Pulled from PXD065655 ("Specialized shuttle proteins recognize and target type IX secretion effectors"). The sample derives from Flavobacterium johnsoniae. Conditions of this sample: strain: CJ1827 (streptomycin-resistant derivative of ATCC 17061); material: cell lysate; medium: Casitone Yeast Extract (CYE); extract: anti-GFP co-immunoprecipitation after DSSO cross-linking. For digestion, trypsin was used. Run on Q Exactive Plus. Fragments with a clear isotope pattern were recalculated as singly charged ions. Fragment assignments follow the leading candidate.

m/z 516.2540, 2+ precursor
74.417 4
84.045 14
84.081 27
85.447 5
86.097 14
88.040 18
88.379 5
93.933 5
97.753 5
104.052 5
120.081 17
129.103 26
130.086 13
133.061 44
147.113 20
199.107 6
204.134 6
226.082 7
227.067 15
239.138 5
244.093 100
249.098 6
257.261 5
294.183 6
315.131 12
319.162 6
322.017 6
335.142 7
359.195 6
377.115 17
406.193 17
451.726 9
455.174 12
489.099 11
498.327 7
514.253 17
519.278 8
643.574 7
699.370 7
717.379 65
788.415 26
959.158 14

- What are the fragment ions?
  {"147.113": "y1", "204.134": "y2", "319.162": "y3", "406.193": "y4", "519.278": "y5", "717.379": "y7", "359.195": "y7(2+)", "788.415": "y8", "244.093": "b2", "315.131": "b3", "129.103": "y1-18", "130.086": "y1-17", "699.370": "y7-18", "226.082": "b2-18", "227.067": "b2-17", "88.040": "a1", "199.107": "int. PT", "514.253": "int. PTISN[Deamidated]", "84.045": "imm Q-17", "84.081": "imm K-17", "86.097": "imm L/I"}

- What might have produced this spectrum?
  DQAPTISN[Deamidated]GK
How sure: 0.99